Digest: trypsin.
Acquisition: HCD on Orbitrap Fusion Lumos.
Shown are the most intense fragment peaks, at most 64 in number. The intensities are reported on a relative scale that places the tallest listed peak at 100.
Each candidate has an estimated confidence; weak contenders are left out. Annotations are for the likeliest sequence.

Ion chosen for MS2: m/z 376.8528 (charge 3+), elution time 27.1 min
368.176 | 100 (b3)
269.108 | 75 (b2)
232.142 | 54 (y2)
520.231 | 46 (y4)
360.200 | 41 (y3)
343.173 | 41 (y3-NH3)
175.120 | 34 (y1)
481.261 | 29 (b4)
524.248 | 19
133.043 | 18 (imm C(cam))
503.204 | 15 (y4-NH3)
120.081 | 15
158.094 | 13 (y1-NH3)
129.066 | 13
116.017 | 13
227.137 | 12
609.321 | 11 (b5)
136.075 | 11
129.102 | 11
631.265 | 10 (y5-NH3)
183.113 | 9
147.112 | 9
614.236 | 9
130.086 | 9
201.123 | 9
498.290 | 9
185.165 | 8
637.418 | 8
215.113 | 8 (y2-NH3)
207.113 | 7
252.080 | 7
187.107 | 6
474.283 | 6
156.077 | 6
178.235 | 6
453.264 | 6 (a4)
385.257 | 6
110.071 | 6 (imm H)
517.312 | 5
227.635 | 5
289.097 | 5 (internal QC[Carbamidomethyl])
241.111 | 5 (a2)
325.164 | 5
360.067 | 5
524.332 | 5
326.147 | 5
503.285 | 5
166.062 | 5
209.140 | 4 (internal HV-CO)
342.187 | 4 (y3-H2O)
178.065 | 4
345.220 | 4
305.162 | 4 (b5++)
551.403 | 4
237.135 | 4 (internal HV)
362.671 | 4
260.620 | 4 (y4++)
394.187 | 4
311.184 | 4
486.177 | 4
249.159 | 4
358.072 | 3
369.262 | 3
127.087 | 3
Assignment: MHVLQC[Carbamidomethyl]QGR
ID confidence: secure
Close rivals: none
Modified residues: carbamidomethylation on C6
Precursor mass error: +3.3 ppm
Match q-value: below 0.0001
Order not shown by the fragments: M1-H2